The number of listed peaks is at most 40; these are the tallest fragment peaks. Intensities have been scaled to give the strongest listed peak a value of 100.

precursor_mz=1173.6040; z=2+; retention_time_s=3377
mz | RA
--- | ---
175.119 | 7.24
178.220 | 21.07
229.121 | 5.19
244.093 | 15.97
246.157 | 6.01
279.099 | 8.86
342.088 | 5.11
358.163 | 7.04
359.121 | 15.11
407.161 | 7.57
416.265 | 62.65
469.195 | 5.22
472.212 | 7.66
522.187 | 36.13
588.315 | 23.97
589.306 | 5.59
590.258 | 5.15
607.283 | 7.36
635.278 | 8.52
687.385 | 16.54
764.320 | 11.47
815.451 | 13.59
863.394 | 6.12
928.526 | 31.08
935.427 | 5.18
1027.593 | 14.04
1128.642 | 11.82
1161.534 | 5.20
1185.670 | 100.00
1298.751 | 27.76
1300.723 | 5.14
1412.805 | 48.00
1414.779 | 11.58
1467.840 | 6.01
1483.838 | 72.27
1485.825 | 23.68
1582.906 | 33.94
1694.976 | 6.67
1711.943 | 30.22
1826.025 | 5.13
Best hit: YDQDIEVANIGTVLQVGDGIAR (99%)
Modifications: none
Bonds covered: 18 of 21
Neutral mass: 2345.193 Da
Order not shown by the fragments: Y1-D2, G17-D18, G19-I20
Peaks accounted for: 175.119: y1 | 246.157: y2 | 416.265: y4 | 588.315: y6 | 687.385: y7 | 815.451: y8 | 928.526: y9 | 1027.593: y10 | 1128.642: y11 | 1185.670: y12 | 1298.751: y13 | 1412.805: y14 | 1483.838: y15 | 1582.906: y16 | 1711.943: y17 | 279.099: b2 | 407.161: b3 | 522.187: b4 | 635.278: b5 | 764.320: b6 | 863.394: b7 | 1161.534: b10 | 229.121: DI internal | 244.093: DQ internal | 358.163: DIE internal | 359.121: DQD internal

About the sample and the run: Species of origin: Pyropia haitanensis. The study asks how the intertidal red alga Neoporphyra haitanensis responds at the protein level to desiccation and rehydration cycling. Thalli were air-dried to set relative water contents and then rehydrated. These runs compare fully hydrated thalli with thalli dried to 5% relative water content, using label-free proteomics. Digested with trypsin. Instrument: Orbitrap Fusion Lumos; fragmentation: HCD.